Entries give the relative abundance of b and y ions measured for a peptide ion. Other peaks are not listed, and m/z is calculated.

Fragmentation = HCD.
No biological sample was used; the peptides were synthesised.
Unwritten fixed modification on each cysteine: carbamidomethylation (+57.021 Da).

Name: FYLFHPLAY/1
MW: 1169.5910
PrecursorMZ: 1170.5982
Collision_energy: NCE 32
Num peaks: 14
182.081 2 y1
253.118 7 y2
311.139 75 b2
366.202 3 y3
424.223 86 b3
463.255 49 y4
571.292 12 b4
600.314 24 y5
708.350 100 b5
747.382 9 y6
805.403 15 b6
860.466 5 y7
918.487 21 b7
989.524 22 b8

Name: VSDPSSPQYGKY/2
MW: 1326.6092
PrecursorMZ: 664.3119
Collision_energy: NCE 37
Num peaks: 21
182.081 13 y1
187.108 36 b2
302.135 14 b3
310.176 33 y2
367.198 46 y3
378.190 12 y6^2+
399.187 3 b4
421.706 2 y7^2+
486.219 2 b5
513.748 24 y9^2+
530.261 68 y4
573.251 4 b6
658.320 9 y5
670.304 1 b7
755.372 100 y6
798.363 1 b8
842.404 30 y7
929.436 28 y8
1026.489 50 y9
1141.516 5 y10
1228.548 7 y11

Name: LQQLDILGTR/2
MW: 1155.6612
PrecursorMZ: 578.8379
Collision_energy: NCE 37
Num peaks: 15
175.119 13 y1
242.150 48 b2
276.167 4 y2
280.182 1 y5^2+
333.188 26 y3
370.208 11 b3
446.272 30 y4
483.293 1 b4
559.356 60 y5
598.320 1 b5
674.383 56 y6
711.404 1 b6
787.467 52 y7
915.526 100 y8
1043.584 3 y9

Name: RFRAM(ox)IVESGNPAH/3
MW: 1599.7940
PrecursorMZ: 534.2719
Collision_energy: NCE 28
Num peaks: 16
156.077 86 y1
227.114 2 y2
230.643 1 b3^2+
324.167 10 y3
339.679 1 b5^2+
396.221 1 b6^2+
445.755 1 b7^2+
495.231 1 y5
510.276 4 b8^2+
553.792 2 b9^2+
582.303 8 b10^2+
639.325 79 b11^2+
687.851 10 b12^2+
711.306 2 y7
723.370 100 b13^2+
810.374 1 y8

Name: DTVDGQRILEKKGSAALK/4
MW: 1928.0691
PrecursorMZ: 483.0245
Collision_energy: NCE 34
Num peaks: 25
147.113 62 y1
217.082 46 b2
260.197 18 y2
316.150 2 b3
331.234 4 y3
337.713 12 y7^2+
401.761 30 y8^2+
402.271 11 y4
466.282 3 y9^2+
489.303 4 y5
500.307 67 y14^3+
522.824 4 y10^2+
538.649 100 y15^3+
546.325 57 y6
557.300 2 b16^3+
571.672 91 y16^3+
605.355 8 y17^3+
657.417 4 y12^2+
674.420 29 y7
692.383 3 b12^2+
721.446 3 y13^2+
749.957 16 y14^2+
802.515 6 y8
807.470 25 y15^2+
931.557 4 y9

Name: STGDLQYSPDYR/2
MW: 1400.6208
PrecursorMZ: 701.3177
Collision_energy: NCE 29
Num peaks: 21
175.119 8 y1
189.087 19 b2
246.108 1 b3
338.182 58 y2
361.135 33 b4
453.209 3 y3
464.712 2 y7^2+
474.219 17 b5
521.254 2 y8^2+
550.262 41 y4
602.278 11 b6
607.278 1 y10^2+
637.294 71 y5
657.802 2 y11^2+
765.341 7 b7
800.357 100 y6
852.373 3 b8
928.416 59 y7
1041.500 18 y8
1156.527 6 y9
1213.548 17 y10

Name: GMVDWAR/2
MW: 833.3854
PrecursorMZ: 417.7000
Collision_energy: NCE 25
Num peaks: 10
175.119 7 y1
189.069 35 b2
246.156 5 y2
288.138 4 b3
323.669 7 y5^2+
389.189 1 y6^2+
403.165 1 b4
432.235 42 y3
547.262 83 y4
646.331 100 y5

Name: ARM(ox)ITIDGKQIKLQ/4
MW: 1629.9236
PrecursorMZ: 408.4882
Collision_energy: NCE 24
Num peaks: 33
147.076 18 y1
188.094 16 b3^2+
228.146 8 b2
244.636 2 b4^2+
260.160 11 y2
295.160 59 b5^2+
310.519 1 y8^3+
315.203 1 y5^2+
348.213 5 y9^3+
351.702 1 b6^2+
375.181 32 b3
379.250 4 y6^2+
381.896 2 y10^3+
388.255 11 y3
407.761 36 y7^2+
409.215 1 b7^2+
419.591 1 y11^3+
465.274 93 y8^2+
488.265 28 b4
495.625 1 b13^3+
501.340 10 y4
520.636 2 y13^3+
521.816 100 y9^2+
565.803 1 b10^2+
572.340 38 y10^2+
589.313 21 b5
628.882 2 y11^2+
629.398 12 y5
702.397 1 b6
702.400 1 y12^2+
757.493 1 y6
814.515 3 y7
929.541 4 y8

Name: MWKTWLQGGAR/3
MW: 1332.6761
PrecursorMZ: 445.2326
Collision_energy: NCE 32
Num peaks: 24
152.092 1 y3^2+
175.119 20 y1
180.603 2 y4^2+
244.632 1 y5^2+
246.156 4 y2
301.174 1 y6^2+
303.178 12 y3
318.127 10 b2
360.199 100 y4
367.178 1 b5^2+
394.214 1 y7^2+
423.720 1 b6^2+
444.738 1 y8^2+
446.222 2 b3
488.258 79 y5
508.785 27 y9^2+
547.270 5 b4
601.342 28 y6
601.825 6 y10^2+
733.349 4 b5
787.421 29 y7
846.433 3 b6
888.469 55 y8
1016.564 2 y9